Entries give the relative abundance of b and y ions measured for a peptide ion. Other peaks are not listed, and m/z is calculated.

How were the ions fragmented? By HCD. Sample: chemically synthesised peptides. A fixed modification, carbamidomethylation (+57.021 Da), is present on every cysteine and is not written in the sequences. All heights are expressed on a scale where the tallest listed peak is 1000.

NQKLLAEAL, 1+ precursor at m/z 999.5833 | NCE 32
243.11 → 530 (b2), 371.20 → 260 (b3), 403.22 → 10 (y4), 484.29 → 1000 (b4), 597.37 → 470 (b5), 629.39 → 20 (y6), 668.41 → 270 (b6), 757.48 → 150 (y7)
797.45 → 210 (b7), 868.49 → 180 (b8)

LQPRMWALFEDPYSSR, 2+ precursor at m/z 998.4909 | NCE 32
175.12 → 80 (y1), 242.15 → 30 (b2), 495.30 → 20 (b4), 609.30 → 1000 (y5), 724.33 → 40 (y6), 877.92 → 30 (y14++), 1000.44 → 20 (y8), 1113.52 → 10 (y9)
1184.56 → 20 (y10), 1272.66 → 30 (b10), 1370.64 → 20 (y11), 1387.68 → 520 (b11), 1501.68 → 10 (y12)

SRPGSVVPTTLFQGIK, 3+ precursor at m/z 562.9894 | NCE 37
147.11 → 80 (y1), 244.14 → 80 (b2), 260.20 → 20 (y2), 292.66 → 30 (b6++), 317.22 → 120 (y3), 342.20 → 50 (b7++), 445.28 → 100 (y4), 485.25 → 250 (b5)
502.79 → 80 (y9++), 584.32 → 1000 (b6), 592.35 → 230 (y5), 683.38 → 460 (b7), 705.43 → 120 (y6), 806.48 → 190 (y7), 907.52 → 170 (y8), 1004.58 → 230 (y9)

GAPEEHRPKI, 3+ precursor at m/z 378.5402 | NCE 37
129.07 → 630 (b2), 132.10 → 170 (y1), 260.20 → 150 (y2), 325.71 → 330 (y5++), 357.25 → 300 (y3), 454.75 → 100 (y7++), 503.28 → 130 (y8++), 513.35 → 450 (y4)
650.41 → 1000 (y5), 779.45 → 740 (y6), 908.49 → 870 (y7)

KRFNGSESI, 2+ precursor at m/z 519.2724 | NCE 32
132.10 → 510 (y1), 219.13 → 850 (y2), 285.20 → 70 (b2), 345.69 → 70 (b6++), 410.21 → 290 (b7++), 432.27 → 30 (b3), 453.73 → 600 (b8++), 546.31 → 140 (b4)
603.34 → 150 (b5), 690.37 → 270 (b6), 819.41 → 1000 (b7), 906.44 → 310 (b8), 909.44 → 50 (y8)

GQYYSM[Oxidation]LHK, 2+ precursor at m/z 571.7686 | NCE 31
147.11 → 70 (y1), 186.09 → 1000 (b2), 284.17 → 160 (y2), 349.15 → 230 (b3), 397.26 → 50 (y3), 397.70 → 50 (y6++), 479.23 → 320 (y7++), 543.26 → 40 (y8++)
544.29 → 80 (y4), 631.32 → 480 (y5), 794.39 → 500 (y6), 957.45 → 660 (y7), 996.42 → 30 (b8)

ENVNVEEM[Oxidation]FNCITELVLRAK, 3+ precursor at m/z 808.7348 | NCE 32
147.11 → 80 (y1), 218.15 → 70 (y2), 244.09 → 1000 (b2), 343.16 → 280 (b3), 350.25 → 30 (y6++), 374.25 → 260 (y3), 457.20 → 150 (b4), 465.29 → 40 (y8++)
487.34 → 380 (y4), 521.83 → 10 (y9++), 556.27 → 140 (b5), 586.40 → 350 (y5), 601.85 → 40 (y10++), 658.87 → 80 (y11++), 685.32 → 30 (b6), 699.49 → 280 (y6)
732.41 → 180 (y12++), 805.92 → 230 (y13++), 828.53 → 240 (y7), 870.44 → 360 (y14++), 929.58 → 700 (y8), 934.97 → 780 (y15++), 984.50 → 280 (y16++), 1041.52 → 400 (y17++)
1091.06 → 130 (y18++), 1202.69 → 190 (y10), 1316.74 → 160 (y11), 1463.80 → 100 (y12), 1610.84 → 10 (y13)

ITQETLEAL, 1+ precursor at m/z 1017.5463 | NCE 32
215.14 → 863 (b2), 332.18 → 216 (y3), 343.20 → 569 (b3), 472.24 → 1000 (b4), 573.29 → 961 (b5), 686.37 → 392 (b6), 815.41 → 255 (b7)

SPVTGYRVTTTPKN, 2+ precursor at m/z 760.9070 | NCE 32
133.06 → 20 (y1), 185.09 → 250 (b2), 261.16 → 130 (y2), 284.16 → 160 (b3), 358.21 → 850 (y3), 385.21 → 90 (b4), 442.23 → 50 (b5), 459.26 → 100 (y4)
481.26 → 30 (b9++), 531.78 → 20 (b10++), 560.30 → 30 (y5), 568.81 → 20 (y10++), 582.31 → 10 (b11++), 605.29 → 20 (b6), 619.33 → 60 (y11++), 661.35 → 30 (y6)
668.86 → 40 (y12++), 694.88 → 60 (b13++), 717.39 → 110 (y13++), 760.42 → 170 (y7), 761.39 → 980 (b7), 860.46 → 50 (b8), 916.52 → 30 (y8), 961.51 → 100 (b9)
1062.56 → 150 (b10), 1079.58 → 40 (y9), 1136.61 → 240 (y10), 1163.61 → 1000 (b11), 1237.65 → 180 (y11), 1336.72 → 80 (y12), 1388.75 → 10 (b13)

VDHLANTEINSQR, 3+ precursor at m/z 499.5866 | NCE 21
175.12 → 20 (y1), 252.63 → 60 (y4++), 303.18 → 40 (y2), 309.17 → 190 (y5++), 325.67 → 20 (b6++), 352.16 → 10 (b3), 373.69 → 10 (y6++), 376.19 → 80 (b7++)
390.21 → 190 (y3), 424.22 → 40 (y7++), 440.71 → 320 (b8++), 465.25 → 30 (b4), 481.24 → 20 (y8++), 497.25 → 80 (b9++), 504.25 → 1000 (y4), 536.28 → 50 (b5)
554.28 → 30 (b10++), 597.79 → 20 (b11++), 617.34 → 780 (y5), 650.33 → 110 (b6), 746.38 → 100 (y6), 751.37 → 160 (b7), 847.43 → 10 (y7), 880.42 → 500 (b8)
993.50 → 40 (b9)

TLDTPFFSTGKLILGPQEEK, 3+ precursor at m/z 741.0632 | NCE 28
147.11 → 50 (y1), 215.14 → 430 (b2), 276.16 → 40 (y2), 330.17 → 170 (b3), 400.71 → 10 (y7++), 405.20 → 10 (y3), 431.21 → 140 (b4), 630.31 → 80 (y5)
687.33 → 300 (y6), 700.39 → 60 (y13++), 773.93 → 60 (y14++), 800.41 → 230 (y7), 822.40 → 20 (b7), 847.46 → 50 (y15++), 895.99 → 840 (y16++), 913.50 → 70 (y8)
946.51 → 240 (y17++), 1004.03 → 1000 (y18++), 1026.58 → 80 (y9), 1060.57 → 50 (y19++), 1211.70 → 50 (y11), 1312.75 → 40 (y12), 1399.78 → 20 (y13)